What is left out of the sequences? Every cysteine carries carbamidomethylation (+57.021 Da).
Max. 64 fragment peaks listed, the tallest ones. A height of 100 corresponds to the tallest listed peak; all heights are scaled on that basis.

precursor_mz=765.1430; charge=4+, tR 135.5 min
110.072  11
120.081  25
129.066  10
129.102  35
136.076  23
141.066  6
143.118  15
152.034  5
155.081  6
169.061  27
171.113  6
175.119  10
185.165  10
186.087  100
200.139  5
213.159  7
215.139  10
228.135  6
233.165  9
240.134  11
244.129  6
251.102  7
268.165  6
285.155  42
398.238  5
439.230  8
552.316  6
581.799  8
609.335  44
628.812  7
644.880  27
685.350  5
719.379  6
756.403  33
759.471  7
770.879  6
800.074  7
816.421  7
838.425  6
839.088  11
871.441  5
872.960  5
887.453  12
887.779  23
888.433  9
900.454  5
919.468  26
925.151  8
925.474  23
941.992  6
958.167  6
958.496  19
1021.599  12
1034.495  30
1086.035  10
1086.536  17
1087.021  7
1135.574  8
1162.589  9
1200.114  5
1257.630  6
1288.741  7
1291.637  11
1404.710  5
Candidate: GQVLFDKVCEHLNLLEKDYFGLTYR
Confidence in the match: very high
Alternative assignments: none in contention
Elemental formula: C140H213N35O40S
Monoisotopic mass: 3056.5430 Da
Residues whose order the peaks leave open: G1-Q2, C9-H11, T23-Y24
Fragment annotation: {"immonium H": 110.072, "immonium F": 120.081, "immonium Y": 136.076, "int. GL-28": 143.118, "b2-17": 169.061, "int. GL": 171.113, "y1": 175.119, "int. VL-28": 185.165, "b2": 186.087, "int. QV-28": 200.139, "int. VL": 213.159, "int. LT": 215.139, "int. QV": 228.135, "int. DK": 244.129, "b3": 285.155, "b4": 398.238, "y3": 439.230, "y4": 552.316, "y9^2+": 581.799, "y5": 609.335, "y6": 756.403, "b13^2+": 770.879, "y19^3+": 800.074, "y13^2+": 816.421, "y20^3+": 838.425, "y14^2+": 872.960, "y21^3+": 887.453, "y7": 919.468, "y22^3+": 925.151, "y23^3+": 958.167, "y23^3+ iso1": 958.496, "y8": 1034.495, "y17^2+": 1086.035, "y17^2+ iso1": 1086.536, "y18^2+": 1135.574, "y9": 1162.589, "y10": 1291.637, "y11": 1404.710}

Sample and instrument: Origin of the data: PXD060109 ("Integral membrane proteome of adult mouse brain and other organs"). The sample material stems from Mus musculus. The peptides result from digestion with trypsin.